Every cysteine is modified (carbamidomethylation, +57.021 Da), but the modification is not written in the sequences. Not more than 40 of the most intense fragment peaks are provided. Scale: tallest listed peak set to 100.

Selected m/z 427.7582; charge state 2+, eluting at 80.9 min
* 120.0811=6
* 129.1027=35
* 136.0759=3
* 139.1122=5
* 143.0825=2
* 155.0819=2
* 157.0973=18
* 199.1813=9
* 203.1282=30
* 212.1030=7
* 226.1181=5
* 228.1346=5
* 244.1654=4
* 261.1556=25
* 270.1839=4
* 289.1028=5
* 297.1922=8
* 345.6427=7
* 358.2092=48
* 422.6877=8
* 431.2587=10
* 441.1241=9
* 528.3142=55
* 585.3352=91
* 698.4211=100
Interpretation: VGIGVQGPK (prob. 0.98)
Mods: none
Molecular formula: C38H67N11O11
Measured neutral mass: 853.502 Da
Order taken from the database: V1-G2, V5-G7, P8-K9
Identified fragments:
244.17 → y2
528.31 → y5
585.34 → y6
698.42 → y7
157.10 → b2
270.18 → b3
129.10 → a2
155.08 → internal GP
228.13 → internal VQ

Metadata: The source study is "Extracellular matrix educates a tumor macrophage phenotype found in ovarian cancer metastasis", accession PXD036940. organism=Homo sapiens. Experimental condition: clinical group: ovarian cancer metastasis; extract: ECM enrichment, urea solubilization, trypsin digest. Digestion was done with trypsin. Instrument used: Q Exactive.